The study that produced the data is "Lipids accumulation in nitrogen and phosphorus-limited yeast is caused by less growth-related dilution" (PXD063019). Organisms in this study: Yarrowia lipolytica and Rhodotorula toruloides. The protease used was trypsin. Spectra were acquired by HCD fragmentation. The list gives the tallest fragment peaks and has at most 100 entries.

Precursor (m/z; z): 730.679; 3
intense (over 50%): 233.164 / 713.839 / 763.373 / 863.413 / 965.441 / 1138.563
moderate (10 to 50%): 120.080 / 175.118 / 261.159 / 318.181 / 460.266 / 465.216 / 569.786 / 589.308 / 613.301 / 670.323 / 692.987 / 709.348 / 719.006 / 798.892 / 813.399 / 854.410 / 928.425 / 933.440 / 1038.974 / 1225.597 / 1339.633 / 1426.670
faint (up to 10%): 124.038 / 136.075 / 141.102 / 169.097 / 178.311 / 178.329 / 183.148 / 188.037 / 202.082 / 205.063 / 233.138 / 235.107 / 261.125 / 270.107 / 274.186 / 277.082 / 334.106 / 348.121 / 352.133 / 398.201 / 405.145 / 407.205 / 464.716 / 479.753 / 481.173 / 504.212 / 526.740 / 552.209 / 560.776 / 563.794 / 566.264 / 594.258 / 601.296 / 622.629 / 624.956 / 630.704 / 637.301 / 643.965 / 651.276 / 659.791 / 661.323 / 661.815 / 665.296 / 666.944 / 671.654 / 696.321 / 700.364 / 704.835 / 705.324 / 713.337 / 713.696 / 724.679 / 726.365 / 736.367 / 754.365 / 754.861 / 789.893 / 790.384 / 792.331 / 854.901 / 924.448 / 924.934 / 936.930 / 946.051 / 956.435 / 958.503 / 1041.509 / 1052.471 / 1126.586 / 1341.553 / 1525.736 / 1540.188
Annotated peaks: 120.08 [imm. F], 175.12 [y1+], 202.08 [int(SN)], 205.06 [int(GM[+15.9949])], 233.16 [a2+], 261.16 [b2+], 274.19 [y2+], 277.08 [int(M[+15.9949]E)], 318.18 [b3+], 334.11 [int(GM[+15.9949]E)], 348.12 [int(M[+15.9949]EA)], 352.13 [int(FGM[+15.9949])], 398.20 [y6-H2O++], 405.15 [int(GM[+15.9949]EA)], 407.21 [y6++], 460.27 [y3+], 464.72 [y7++], 465.22 [b4+], 481.17 [int(FGM[+15.9949]E)], 560.78 [y9-H2O++], 566.26 [a5+], 569.79 [y9++], 589.31 [y4+], 594.26 [b5+], 601.30 [b6-CH4SO+], 613.30 [y10++], 624.96 [y16+++], 637.30 [a6+], 643.97 [y17+++], 661.32 [y11-H2O++], 661.82 [y11-NH3++], 665.30 [b6+], 670.32 [y11++], 692.99 [y18+++], 700.36 [b7-CH4SO+], 704.84 [y12-H2O++], 705.32 [y12-NH3++], 709.35 [y5-NH3+], 713.84 [y12++], 724.68 [p-H2O+++], 726.37 [y5+], 754.37 [y13-H2O++], 754.86 [y13-NH3++], 763.37 [y13++], 789.89 [y14-H2O++], 790.38 [y14-NH3++], 798.89 [y14++], 813.40 [y6+], 854.41 [y15-H2O++], 854.90 [y15-NH3++], 863.41 [y15++], 928.43 [y7+], 936.93 [y16++], 956.44 [y17-H2O++], 965.44 [b9+], 1038.97 [y18++], 1041.51 [y8+], 1052.47 [b10+], 1138.56 [y9+], 1225.60 [y10+], 1339.63 [y11+], 1426.67 [y12+], 1525.74 [y13+]
Sequences that fit:
1. LFGM[+15.9949]EAVSNSPIDSHEWVR (99%)
Modified residues: oxidation on M4 | Molecular formula: C96H144N26O31S | Calculated mass: 2189.0212 Da | Protein match: Pol II transcription elongation factor (FGENESH: predicted gene_2.220, A0A0K3C9I1) | Location: 357-375 | Organism: Rhodotorula toruloides